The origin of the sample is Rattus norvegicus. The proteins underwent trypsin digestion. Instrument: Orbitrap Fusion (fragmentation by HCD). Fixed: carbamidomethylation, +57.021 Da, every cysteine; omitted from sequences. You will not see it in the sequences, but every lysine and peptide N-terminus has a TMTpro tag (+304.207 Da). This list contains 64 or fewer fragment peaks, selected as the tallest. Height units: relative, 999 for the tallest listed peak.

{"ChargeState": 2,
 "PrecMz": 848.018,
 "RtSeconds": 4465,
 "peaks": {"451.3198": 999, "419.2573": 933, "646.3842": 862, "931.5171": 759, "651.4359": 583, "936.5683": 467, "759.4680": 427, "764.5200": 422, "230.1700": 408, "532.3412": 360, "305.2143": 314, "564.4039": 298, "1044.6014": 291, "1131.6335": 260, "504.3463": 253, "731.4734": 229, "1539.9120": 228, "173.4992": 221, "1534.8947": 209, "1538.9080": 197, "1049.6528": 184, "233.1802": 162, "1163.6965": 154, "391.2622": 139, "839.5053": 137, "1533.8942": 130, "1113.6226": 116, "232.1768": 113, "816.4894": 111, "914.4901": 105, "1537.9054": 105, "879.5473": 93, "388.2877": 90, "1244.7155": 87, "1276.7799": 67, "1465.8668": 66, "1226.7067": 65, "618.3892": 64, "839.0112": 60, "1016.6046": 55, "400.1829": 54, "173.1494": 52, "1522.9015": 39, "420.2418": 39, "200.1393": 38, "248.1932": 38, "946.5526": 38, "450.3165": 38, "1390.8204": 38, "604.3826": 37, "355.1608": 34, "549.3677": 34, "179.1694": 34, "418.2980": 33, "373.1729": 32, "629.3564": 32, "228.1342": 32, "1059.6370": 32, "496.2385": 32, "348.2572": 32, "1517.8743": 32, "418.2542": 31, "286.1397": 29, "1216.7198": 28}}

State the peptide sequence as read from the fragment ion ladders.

The precursor ion at m/z 848.018 carries charge 2+, so its neutral mass is 1694.021 Da.

With water plus a proton (19.018) as the starting point, the y ladder from the C-terminus reads:
y1 451.3198: +432.3020 = K(+304.21)
y2 564.4039: +113.0841 = L/I
y3 651.4359: +87.0320 = S
y4 764.5200: +113.0841 = L/I
y5 879.5473: +115.0273 = D
y6 936.5683: +57.0210 = G
y7 1049.6528: +113.0845 = L/I
y8 1163.6965: +114.0437 = N
y9 1276.7799: +113.0834 = L/I
MH+ - last y ion: 418.25 = N with the terminal +304.21

Reading the b ions from the N-terminus, with a proton (1.007) as the start:
b1 419.2573: +418.2500 = N with the terminal +304.21
b2 532.3412: +113.0839 = L/I
b3 646.3842: +114.0430 = N
b4 759.4680: +113.0838 = L/I
b5 816.4894: +57.0214 = G
b6 931.5171: +115.0277 = D
b7 1044.6014: +113.0843 = L/I
b8 1131.6335: +87.0321 = S
b9 1244.7155: +113.0820 = L/I
End of the b ladder to MH+ - H2O: 432.30 = K(+304.21)

The peptide matched here is NINIGDISIK; its mass is calculated as 1694.022 Da. The masses do not tell L from I, so that choice is not read from the ladders.

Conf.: 99%
Fragment annotation:
451.3198 y_1
419.2573 b_1
646.3842 b_3
931.5171 b_6
651.4359 y_3
936.5683 y_6
759.4680 b_4
764.5200 y_4
532.3412 b_2
305.2143 intact tag
564.4039 y_2
1044.6014 b_7
1131.6335 b_8
504.3463 a_2
731.4734 a_4
1049.6528 y_7
1163.6965 y_8
391.2622 a_1
839.5053 prec-NH3²⁺
1113.6226 b_8-H2O
816.4894 b_5
914.4901 b_6-NH3
879.5473 y_5
1244.7155 b_9
1276.7799 y_9
1226.7067 b_9-H2O
618.3892 a_3
839.0112 prec-H2O²⁺
1016.6046 a_7
400.1829 int(NIGD)
200.1393 int(IN-CO)
373.1729 int(GDIS)
629.3564 b_3-NH3
228.1342 int(IN)
286.1397 int(IGD)
1216.7198 a_9